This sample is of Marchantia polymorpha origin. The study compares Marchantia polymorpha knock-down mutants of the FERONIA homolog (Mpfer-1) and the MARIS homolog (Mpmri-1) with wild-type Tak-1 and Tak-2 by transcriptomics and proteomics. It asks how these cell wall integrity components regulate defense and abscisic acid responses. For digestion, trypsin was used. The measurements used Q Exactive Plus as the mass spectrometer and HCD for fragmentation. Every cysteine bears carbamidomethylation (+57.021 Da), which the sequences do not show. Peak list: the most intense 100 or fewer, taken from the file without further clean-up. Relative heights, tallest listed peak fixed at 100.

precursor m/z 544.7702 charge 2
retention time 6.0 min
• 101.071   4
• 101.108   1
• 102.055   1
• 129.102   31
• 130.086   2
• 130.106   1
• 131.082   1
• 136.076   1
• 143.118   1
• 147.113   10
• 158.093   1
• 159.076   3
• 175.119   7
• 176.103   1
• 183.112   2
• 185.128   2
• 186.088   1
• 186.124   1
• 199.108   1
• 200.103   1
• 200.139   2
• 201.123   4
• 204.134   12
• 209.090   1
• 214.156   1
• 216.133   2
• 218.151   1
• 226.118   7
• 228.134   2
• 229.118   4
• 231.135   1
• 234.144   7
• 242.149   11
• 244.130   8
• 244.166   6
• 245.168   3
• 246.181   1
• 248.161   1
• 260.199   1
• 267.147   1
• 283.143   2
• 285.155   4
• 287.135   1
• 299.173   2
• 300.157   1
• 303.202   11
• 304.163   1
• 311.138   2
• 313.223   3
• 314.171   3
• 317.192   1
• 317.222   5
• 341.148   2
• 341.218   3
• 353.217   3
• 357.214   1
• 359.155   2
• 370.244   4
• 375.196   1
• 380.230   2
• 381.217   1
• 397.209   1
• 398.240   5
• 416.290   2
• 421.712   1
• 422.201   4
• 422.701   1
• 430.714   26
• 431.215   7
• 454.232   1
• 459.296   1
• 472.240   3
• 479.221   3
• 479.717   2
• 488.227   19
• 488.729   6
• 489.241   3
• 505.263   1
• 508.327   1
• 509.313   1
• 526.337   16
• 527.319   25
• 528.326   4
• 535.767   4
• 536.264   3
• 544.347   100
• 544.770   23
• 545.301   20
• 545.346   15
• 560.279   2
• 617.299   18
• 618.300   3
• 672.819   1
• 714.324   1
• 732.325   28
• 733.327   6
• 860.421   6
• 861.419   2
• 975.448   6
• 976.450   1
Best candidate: IDKDGANAER, 0.99
PTMs: none
Calculated mass: 1087.5258 Da
Cleavages seen: 9 of 9
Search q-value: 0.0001
Residues whose order the peaks leave open: none
Assignments: 175.12 y1, 304.16 y2, 375.20 y3, 489.24 y4, 560.28 y5, 617.30 y6, 732.33 y7, 860.42 y8, 430.71 y8(2+), 975.45 y9, 488.23 y9(2+), 229.12 b2, 357.21 b3, 472.24 b4, 158.09 y1-17, 287.14 y2-17, 421.71 y8-18(2+), 422.20 y8-17(2+), 479.22 y9-18(2+), 454.23 b4-18, 201.12 a2, 535.77 precursor-18(2+), 544.77 precursor(2+), 359.16 DKD internal, 101.11 imm(K), 102.06 imm(E), 422.70 y8-17(2+) M+1, 431.22 y8(2+) M+1, 488.73 y9(2+) M+1, 536.26 precursor-18(2+) M+1, 618.30 y6 M+1, 733.33 y7 M+1, 861.42 y8 M+1, 976.45 y9 M+1